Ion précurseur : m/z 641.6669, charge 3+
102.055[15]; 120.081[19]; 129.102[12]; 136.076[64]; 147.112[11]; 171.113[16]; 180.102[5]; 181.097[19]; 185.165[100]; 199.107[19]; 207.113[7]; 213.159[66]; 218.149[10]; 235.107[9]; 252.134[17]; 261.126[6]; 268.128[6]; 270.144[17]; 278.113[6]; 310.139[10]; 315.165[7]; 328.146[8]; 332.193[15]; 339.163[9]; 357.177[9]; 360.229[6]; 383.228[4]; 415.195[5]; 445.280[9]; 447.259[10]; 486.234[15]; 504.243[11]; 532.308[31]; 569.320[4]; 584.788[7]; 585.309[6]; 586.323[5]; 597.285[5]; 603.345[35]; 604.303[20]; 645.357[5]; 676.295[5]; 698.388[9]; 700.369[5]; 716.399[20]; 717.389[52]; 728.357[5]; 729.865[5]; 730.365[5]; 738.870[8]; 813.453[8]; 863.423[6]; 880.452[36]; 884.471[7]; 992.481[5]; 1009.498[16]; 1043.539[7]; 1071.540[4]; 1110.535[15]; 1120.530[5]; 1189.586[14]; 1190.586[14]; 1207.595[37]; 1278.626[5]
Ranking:
1) IVFSPTAPTEYNASLNAK (near certain, 99%)
Monoisotopic mass: 1921.9785 Da
Mass error: +0.2 ppm
Neutral mass: 1921.979 Da
Order not shown by the fragments: I1-V2, P5-T6
Peak labels: {"Imm-E": 102.055, "Imm-F": 120.081, "y1-H2O": 129.102, "Imm-Y": 136.076, "y1": 147.112, "int PT-CO": 171.113, "int PT-H2O": 181.097, "a2": 185.165, "int PT": 199.107, "int FS-CO": 207.113, "b2": 213.159, "y2": 218.149, "int FS": 235.107, "int PTA-H2O": 252.134, "int PTA": 270.144, "int YN": 278.113, "y3-NH3": 315.165, "y3": 332.193, "int SPTA": 357.177, "b3": 360.229, "y4": 445.280, "b4": 447.259, "y5": 532.308, "y6-NH3": 586.323, "int PTAPTE": 597.285, "y6": 603.345, "y11^2": 604.303, "b6": 645.357, "int PTEYNA": 676.295, "b7-H2O": 698.388, "y7-NH3": 700.369, "b7": 716.399, "y7": 717.389, "y14-H2O^2": 729.865, "y14-NH3^2": 730.365, "y14^2": 738.870, "b8": 813.453, "y8-NH3": 863.423, "y8": 880.452, "y9": 1009.498, "b10": 1043.539, "y10": 1110.535, "y11-H2O": 1189.586, "y11-H2O isotope": 1190.586, "y11": 1207.595, "y12": 1278.626}

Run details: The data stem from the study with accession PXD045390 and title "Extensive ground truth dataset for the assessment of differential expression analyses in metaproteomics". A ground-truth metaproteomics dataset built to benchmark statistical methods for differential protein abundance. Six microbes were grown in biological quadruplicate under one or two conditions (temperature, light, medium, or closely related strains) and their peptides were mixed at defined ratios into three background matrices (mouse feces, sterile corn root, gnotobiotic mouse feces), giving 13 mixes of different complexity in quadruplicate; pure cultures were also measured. The digesting enzyme was trypsin. Tandem mass spectra were obtained on Orbitrap Exploris 480 by means of HCD fragmentation.